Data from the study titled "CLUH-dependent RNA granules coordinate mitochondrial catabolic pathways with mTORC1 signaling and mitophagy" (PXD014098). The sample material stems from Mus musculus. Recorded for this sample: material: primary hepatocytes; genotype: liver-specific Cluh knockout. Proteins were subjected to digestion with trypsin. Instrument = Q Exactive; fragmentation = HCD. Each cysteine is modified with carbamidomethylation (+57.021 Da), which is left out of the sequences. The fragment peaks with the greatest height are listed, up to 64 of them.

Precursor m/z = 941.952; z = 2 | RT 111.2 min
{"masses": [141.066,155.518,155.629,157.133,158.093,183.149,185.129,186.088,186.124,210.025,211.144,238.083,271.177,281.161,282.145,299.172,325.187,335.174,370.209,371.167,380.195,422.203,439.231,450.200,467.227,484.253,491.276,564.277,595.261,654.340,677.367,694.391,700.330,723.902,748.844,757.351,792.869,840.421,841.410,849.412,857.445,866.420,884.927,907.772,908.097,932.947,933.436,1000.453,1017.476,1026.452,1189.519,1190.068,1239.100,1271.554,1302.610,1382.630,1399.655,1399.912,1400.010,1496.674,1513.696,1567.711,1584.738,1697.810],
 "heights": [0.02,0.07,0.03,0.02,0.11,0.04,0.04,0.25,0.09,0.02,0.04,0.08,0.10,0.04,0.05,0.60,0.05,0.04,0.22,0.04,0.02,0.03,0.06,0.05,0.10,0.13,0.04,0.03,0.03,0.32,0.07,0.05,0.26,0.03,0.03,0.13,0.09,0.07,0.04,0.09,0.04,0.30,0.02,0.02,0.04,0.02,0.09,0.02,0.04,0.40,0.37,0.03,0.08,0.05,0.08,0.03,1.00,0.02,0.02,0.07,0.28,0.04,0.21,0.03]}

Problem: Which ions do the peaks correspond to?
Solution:
m/z 335.174: y3 +MGK
m/z 491.276: y4 +R
m/z 654.340: y5 +Y
m/z 866.420: y7 +PD
m/z 1026.452: y8 +C
m/z 1189.519: y9 +Y
m/z 595.261: y9^2+
m/z 1302.610: y10 +L
m/z 1399.655: y11 +P
m/z 700.330: y11^2+
m/z 1513.696: y12 +N
m/z 757.351: y12^2+
m/z 1584.738: y13 +A
m/z 792.869: y13^2+
m/z 1697.810: y14 +L
m/z 849.412: y14^2+
m/z 884.927: y15^2+ +A
m/z 186.088: b2 +NA
m/z 299.172: b3 +L
m/z 370.209: b4 +A
m/z 484.253: b5 +N
m/z 694.391: b7 +PL
m/z 1017.476: b9 +YC
m/z 186.124: y2-18
m/z 1382.630: y11-17
m/z 1496.674: y12-17
m/z 748.844: y12-17^2+
m/z 1567.711: y13-17
m/z 281.161: b3-18
m/z 282.145: b3-17
m/z 467.227: b5-17
m/z 564.277: b6-17
m/z 677.367: b7-17
m/z 840.421: b8-17
m/z 1000.453: b9-17
m/z 158.093: a2
m/z 271.177: a3
m/z 932.947: p-18^2+
m/z 933.436: p-17^2+
m/z 157.133: internal AL-28
m/z 183.149: internal PL-28
m/z 185.129: internal AL
m/z 211.144: internal PL
m/z 325.187: internal NPL

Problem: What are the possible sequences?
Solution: NALANPLYCPDYRMGK (prob. 99%)